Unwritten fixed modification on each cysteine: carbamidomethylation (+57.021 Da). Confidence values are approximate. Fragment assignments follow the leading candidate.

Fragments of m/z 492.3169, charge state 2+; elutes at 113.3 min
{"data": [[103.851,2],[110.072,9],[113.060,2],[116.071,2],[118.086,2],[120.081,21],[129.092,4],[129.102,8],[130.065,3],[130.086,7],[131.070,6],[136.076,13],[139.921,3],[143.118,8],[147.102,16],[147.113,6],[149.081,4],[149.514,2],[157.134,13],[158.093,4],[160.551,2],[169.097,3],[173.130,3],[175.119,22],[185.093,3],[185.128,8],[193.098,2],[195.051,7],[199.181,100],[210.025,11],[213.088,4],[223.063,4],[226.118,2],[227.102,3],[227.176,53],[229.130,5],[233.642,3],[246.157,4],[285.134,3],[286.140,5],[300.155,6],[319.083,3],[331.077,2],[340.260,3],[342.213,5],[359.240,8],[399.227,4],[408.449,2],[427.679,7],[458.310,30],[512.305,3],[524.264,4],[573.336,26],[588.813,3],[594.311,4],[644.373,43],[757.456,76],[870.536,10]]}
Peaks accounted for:
  157.13 int LA-CO
  158.09 y1-NH3
  175.12 y1
  185.13 int LA
  199.18 a2
  227.18 b2
  229.13 y2-NH3
  246.16 y2
  286.14 int ADV
  300.16 int LAD
  340.26 b3
  342.21 y3-NH3
  359.24 y3
  458.31 y4
  573.34 y5
  644.37 y6
  757.46 y7
  870.54 y8
ID: LLLADVLAR
Reliability: 99%
Modifications: none
Calculated monoisotopic mass: 982.6175 Da
Error: +1.8 ppm
Intensity explained: 68%
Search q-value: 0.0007
Termini: one end was not made by the enzyme
Residues the ladder does not order: none

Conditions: Origin (species): Chlamydomonas reinhardtii. Conditions of this sample: strain: 21gr (CC-1690, mt+); genotype: wild type; material: cilia. The peptides result from digestion with trypsin. The peptide ions were fragmented by HCD; the mass spectrometer was Q Exactive HF.